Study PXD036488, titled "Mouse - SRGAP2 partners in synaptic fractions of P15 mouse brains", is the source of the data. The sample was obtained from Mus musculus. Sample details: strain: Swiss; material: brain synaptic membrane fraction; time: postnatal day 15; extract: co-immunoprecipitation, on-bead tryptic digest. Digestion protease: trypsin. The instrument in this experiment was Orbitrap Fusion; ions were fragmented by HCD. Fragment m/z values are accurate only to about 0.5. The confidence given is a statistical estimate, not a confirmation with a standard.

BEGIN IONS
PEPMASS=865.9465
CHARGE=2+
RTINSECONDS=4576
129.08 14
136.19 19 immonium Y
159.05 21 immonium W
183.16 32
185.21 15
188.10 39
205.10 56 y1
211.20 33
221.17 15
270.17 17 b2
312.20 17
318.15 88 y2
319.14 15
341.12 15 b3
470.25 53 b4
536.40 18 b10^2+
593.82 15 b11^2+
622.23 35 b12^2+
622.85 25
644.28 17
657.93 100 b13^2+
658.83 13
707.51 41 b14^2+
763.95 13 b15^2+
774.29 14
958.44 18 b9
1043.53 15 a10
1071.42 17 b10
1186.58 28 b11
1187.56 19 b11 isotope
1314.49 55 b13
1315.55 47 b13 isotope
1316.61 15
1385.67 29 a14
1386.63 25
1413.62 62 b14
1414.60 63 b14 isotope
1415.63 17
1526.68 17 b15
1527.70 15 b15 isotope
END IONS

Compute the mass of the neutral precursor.
A neutral mass of 1729.878 Da follows from (m/z − 1.00728) × 2.

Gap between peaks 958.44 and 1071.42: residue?
The gap comes to 112.98. The residue that fits is leucine or isoleucine (L/I), residue mass 113.08.

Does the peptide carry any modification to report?
None.

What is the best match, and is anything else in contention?
LRAEPGYGNLDGAVLW
Est. probability: 0.99

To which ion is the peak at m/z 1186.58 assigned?
The peak at m/z 1186.58 is the ion b11, which here means the first 11 residues (LRAEPGYGNLD), charge 1+.

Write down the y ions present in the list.
y1 and y2.